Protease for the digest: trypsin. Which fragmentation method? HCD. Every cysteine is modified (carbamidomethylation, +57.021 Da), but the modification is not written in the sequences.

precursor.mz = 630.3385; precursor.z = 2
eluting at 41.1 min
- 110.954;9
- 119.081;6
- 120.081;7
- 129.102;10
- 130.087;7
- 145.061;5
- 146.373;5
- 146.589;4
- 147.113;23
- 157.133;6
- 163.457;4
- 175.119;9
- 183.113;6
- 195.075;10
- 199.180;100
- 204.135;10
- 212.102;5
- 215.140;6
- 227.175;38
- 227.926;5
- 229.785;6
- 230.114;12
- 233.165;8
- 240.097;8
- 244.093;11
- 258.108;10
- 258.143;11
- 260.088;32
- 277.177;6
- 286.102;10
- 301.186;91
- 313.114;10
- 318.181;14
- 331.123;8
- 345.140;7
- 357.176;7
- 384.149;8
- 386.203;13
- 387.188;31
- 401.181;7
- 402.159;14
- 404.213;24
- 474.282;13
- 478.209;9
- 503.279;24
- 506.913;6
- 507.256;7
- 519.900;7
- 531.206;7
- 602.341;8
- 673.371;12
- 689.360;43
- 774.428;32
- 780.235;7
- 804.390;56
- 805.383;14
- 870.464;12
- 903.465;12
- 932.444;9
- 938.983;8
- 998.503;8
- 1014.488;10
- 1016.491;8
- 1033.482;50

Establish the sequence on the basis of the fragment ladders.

Converting the precursor at m/z 630.3385 (2+) to neutral mass gives 1258.662 Da.

y-ion ladder, read starting at the C-terminus, from H2O plus a proton (19.018):
y1 147.113: +128.095 = K
y3 404.213: +257.100 = possibly A + W, or C(+57.02) + P, or E + Q
y4 503.279: +99.066 = V
y5 689.360: +186.081 = W
y6 804.390: +115.030 = tentatively D
y7 932.444: +128.054 = Q
y8 1033.482: +101.038 = T
From the last y ion to the intact peptide (MH+): 226.19 = tentatively L/I + L/I

Combined: [226.19 Da]TQ[115.030 Da]WV[257.100 Da]K. These steps give only the mass of each gap.

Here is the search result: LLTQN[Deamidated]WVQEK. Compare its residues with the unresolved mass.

226.19: LL, 226.168 by calculation
115.030: N[Deamidated], 115.027 by calculation
257.100: QE, 257.101 by calculation
Whole peptide: calculated 1258.656 Da, measured 1258.662.

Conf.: 90%
Labelled peaks: 147.113 -> y1; 404.213 -> y3; 503.279 -> y4; 689.360 -> y5; 804.390 -> y6; 932.444 -> y7; 1033.482 -> y8; 227.175 -> b2; 129.102 -> y1-H2O; 130.087 -> y1-NH3; 258.143 -> y2-H2O; 386.203 -> y3-H2O; 387.188 -> y3-NH3; 199.180 -> a2; 212.102 -> internal-TQ-H2O; 215.140 -> internal-LT; 230.114 -> internal-TQ; 240.097 -> internal-QE-H2O; 244.093 -> internal-QN[Deamidated]; 258.108 -> internal-QE; 345.140 -> internal-TQN[Deamidated]; 357.176 -> internal-VQE; 401.181 -> internal-N[Deamidated]WV